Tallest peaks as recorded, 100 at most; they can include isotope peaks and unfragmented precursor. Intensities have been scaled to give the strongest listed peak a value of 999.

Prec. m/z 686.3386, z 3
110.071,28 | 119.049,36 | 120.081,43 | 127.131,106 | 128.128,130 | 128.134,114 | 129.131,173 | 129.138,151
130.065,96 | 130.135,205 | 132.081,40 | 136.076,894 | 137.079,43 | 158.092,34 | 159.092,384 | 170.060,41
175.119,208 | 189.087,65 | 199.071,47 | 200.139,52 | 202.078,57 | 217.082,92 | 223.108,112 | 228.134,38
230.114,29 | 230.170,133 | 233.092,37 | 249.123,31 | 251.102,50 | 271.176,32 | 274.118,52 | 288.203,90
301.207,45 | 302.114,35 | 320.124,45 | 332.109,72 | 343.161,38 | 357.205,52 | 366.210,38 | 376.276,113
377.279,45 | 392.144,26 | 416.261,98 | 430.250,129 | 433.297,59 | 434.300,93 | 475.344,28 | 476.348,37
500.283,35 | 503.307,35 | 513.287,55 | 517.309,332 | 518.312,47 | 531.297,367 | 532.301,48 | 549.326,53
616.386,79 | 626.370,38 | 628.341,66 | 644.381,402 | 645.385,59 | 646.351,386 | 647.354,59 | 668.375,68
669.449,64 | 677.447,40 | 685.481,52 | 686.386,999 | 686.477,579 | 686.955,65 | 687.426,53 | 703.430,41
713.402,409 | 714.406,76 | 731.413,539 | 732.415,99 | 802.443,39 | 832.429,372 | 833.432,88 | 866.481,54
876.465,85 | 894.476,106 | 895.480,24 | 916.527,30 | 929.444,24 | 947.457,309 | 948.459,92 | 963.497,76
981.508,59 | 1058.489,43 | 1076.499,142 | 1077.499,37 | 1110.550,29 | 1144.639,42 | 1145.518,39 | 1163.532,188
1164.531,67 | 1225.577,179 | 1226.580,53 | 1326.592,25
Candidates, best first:
  [+229.1629]-AETLSYSEDWETQLR	confident, 99%
Mods: a TMT 6/10/11-plex tag on the N-terminus
Formula: C87[13C]4H138N21[15N]O32
Calculated mass: 2055.9952 Da
Precursor error: -0.6 ppm
Intensity explained: 74%
Bonds covered: 14 of 14
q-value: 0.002
Precursor neutral mass: 2055.994 Da
Residues the ladder does not order: none
Annotation:
m/z 175.119: y1
m/z 288.203: y2
m/z 416.261: y3
m/z 517.309: y4
m/z 646.351: y5
m/z 832.429: y6
m/z 947.457: y7
m/z 1076.499: y8
m/z 1163.532: y9
m/z 1326.592: y10
m/z 301.207: b1
m/z 430.250: b2
m/z 531.297: b3
m/z 644.381: b4
m/z 731.413: b5
m/z 894.476: b6
m/z 981.508: b7
m/z 1110.550: b8
m/z 1225.577: b9
m/z 158.092: y1-NH3
m/z 271.176: y2-NH3
m/z 500.283: y4-NH3
m/z 628.341: y5-H2O
m/z 929.444: y7-H2O
m/z 1058.489: y8-H2O
m/z 1145.518: y9-H2O
m/z 513.287: b3-H2O
m/z 626.370: b4-H2O
m/z 713.402: b5-H2O
m/z 876.465: b6-H2O
m/z 963.497: b7-H2O
m/z 503.307: a3
m/z 616.386: a4
m/z 866.481: a6
m/z 189.087: internal-SE-CO
m/z 199.071: internal-SE-H2O
m/z 217.082: internal-SE
m/z 223.108: internal-SY-CO
m/z 230.114: internal-TQ
m/z 233.092: internal-SY-H2O
m/z 251.102: internal-SY
m/z 274.118: internal-DW-CO
m/z 302.114: internal-DW
m/z 332.109: internal-SED
m/z 136.076: Imm-Y
m/z 159.092: Imm-W
m/z 230.170: cleaved tag
m/z 127.131: reporter
m/z 128.128: reporter
m/z 128.134: reporter
m/z 129.131: reporter
m/z 129.138: reporter
m/z 130.135: reporter
m/z 137.079: Imm-Y+i
m/z 518.312: y4+i
m/z 532.301: b3+i
m/z 645.385: b4+i
m/z 647.354: y5+i
m/z 714.406: b5-H2O+i
m/z 732.415: b5+i
m/z 833.432: y6+i
m/z 895.480: b6+i
m/z 948.459: y7+i
m/z 1077.499: y8+i
m/z 1164.531: y9+i
m/z 1226.580: b9+i

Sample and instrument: Source organism: Chryseobacterium sp. P567. Digestion of the proteins employed trypsin. The instrument in this experiment was Orbitrap Exploris 480; ions were fragmented by HCD.